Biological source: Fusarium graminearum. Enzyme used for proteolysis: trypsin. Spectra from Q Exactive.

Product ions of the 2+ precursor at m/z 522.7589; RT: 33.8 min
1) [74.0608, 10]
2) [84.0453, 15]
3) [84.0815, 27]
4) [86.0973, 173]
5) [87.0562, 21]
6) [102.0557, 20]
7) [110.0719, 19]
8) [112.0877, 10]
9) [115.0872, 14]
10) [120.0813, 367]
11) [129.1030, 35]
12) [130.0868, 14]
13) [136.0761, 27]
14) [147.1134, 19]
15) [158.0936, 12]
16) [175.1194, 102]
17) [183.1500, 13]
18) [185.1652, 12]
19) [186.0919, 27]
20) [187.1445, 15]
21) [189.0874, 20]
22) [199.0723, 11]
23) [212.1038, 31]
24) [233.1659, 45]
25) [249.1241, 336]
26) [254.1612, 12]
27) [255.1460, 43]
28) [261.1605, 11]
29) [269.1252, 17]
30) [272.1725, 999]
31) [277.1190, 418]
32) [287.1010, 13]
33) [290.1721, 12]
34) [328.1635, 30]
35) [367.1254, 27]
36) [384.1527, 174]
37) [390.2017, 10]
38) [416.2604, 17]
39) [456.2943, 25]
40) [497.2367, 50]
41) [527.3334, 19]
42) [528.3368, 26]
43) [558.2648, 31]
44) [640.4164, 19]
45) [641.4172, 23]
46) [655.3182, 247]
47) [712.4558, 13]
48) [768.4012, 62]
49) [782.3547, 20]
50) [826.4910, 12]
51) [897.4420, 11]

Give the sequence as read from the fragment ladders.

Precursor neutral mass is 1043.503 Da (m/z 522.7589, charge state 2+).

Series: y; read from: C-terminus; start: water plus a proton (19.018):
y1 175.1194: +156.1016 = R
y2 272.1725: +97.0531 = P
y 558.2648: +286.0923 = a gap (residues unknown)
y 655.3182: +97.0534 = P
y 768.4012: +113.0830 = L/I
y 897.4420: +129.0408 = E
MH+ minus the last y ion: 147.07 = F

Reading the b ions from the N-terminus, with a proton (1.007) as the start:
b2 277.1190: +276.1117 = a gap, perhaps E + F
b3 390.2017: +113.0827 = L/I

These singly charged ions give only part of the sequence: FELP<286.0923>PR. Any L could be I.

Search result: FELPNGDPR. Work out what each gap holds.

- NGD: calculated 286.091, observed 286.0923
Calculated mass 1043.504 Da; observed 1043.503 Da.

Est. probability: 99%
Matched peaks: {"84.0453": "immonium E-H2O", "86.0973": "immonium L/I", "87.0562": "immonium N", "102.0557": "immonium E", "112.0877": "immonium R-NH3", "120.0813": "immonium F", "158.0936": "y1-NH3", "175.1194": "y1", "212.1038": "int PN", "249.1241": "a2", "254.1612": "y2-H2O", "255.1460": "y2-NH3", "269.1252": "int PNG", "272.1725": "y2", "277.1190": "b2", "287.1010": "int NGD", "328.1635": "y6 2+", "384.1527": "int PNGD", "390.2017": "b3", "558.2648": "y5", "655.3182": "y6", "768.4012": "y7", "897.4420": "y8"}